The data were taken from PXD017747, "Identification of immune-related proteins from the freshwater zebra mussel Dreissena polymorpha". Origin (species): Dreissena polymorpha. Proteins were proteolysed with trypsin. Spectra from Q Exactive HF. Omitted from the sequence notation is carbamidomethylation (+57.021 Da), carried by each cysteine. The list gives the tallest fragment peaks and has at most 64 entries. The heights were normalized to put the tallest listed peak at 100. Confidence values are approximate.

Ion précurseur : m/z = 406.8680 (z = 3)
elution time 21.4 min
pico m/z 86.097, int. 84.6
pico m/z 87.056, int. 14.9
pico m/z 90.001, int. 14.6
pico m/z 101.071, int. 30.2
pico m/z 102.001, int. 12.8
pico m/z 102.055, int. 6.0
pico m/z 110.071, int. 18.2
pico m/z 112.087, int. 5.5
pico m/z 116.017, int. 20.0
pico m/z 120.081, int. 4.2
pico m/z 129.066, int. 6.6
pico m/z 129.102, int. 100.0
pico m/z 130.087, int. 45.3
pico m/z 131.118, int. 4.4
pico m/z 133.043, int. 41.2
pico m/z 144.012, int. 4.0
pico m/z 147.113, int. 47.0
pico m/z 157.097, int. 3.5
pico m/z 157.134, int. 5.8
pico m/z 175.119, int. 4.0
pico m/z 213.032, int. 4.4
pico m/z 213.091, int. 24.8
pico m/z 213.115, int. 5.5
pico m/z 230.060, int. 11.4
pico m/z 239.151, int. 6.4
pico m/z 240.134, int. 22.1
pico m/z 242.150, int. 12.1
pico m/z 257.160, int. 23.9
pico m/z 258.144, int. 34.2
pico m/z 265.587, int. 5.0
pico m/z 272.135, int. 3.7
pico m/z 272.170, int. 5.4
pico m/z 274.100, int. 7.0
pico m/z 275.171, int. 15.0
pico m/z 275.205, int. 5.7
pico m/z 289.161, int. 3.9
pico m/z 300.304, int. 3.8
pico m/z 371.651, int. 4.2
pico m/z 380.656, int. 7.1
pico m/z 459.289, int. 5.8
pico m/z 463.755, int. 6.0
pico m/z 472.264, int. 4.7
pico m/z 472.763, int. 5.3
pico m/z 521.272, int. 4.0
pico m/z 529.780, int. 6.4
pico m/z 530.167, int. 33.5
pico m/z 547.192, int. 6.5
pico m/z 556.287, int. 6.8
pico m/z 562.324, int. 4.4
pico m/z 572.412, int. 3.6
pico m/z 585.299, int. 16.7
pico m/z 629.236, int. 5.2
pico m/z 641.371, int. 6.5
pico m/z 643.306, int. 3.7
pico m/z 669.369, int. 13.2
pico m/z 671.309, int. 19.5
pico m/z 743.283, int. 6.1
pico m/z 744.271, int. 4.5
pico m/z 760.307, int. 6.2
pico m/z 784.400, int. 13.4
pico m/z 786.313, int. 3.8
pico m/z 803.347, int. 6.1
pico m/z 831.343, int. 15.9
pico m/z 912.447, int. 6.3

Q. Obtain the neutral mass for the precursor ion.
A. 1217.582 Da, where the mass equals 3 times (m/z − 1.00728).

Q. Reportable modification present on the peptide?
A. The answer is no.

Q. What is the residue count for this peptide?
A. Residues: 10.

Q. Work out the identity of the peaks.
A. y1 +K at 147.113, y2 +Q at 275.171, y4 +AL at 459.289, y8^2 at 472.264, y9^2 +D at 529.780, b4 at 547.192, b4^2 at 274.100, b6 +VN at 760.307, b6^2 at 380.656, b7 +A at 831.343, y1-H2O at 129.102, y1-NH3 at 130.087, y2-H2O at 257.160, y2-NH3 at 258.144, y8-NH3^2 at 463.755, y9-NH3^2 at 521.272, b4-NH3 at 530.167, b4-NH3^2 at 265.587, b5-NH3 at 629.236, b6-NH3 at 743.283, b6-H2O^2 at 371.651, a1 at 133.043, a7 at 803.347, int. LQ at 242.150, int. DR at 272.135, L/I immonium at 86.097, N immonium at 87.056, Q immonium at 101.071, R-NH3 immonium at 112.087, y8^2 M+1 at 472.763

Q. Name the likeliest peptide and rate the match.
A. CDDRVNALQK
Probability correct: 99%
Runners-up: none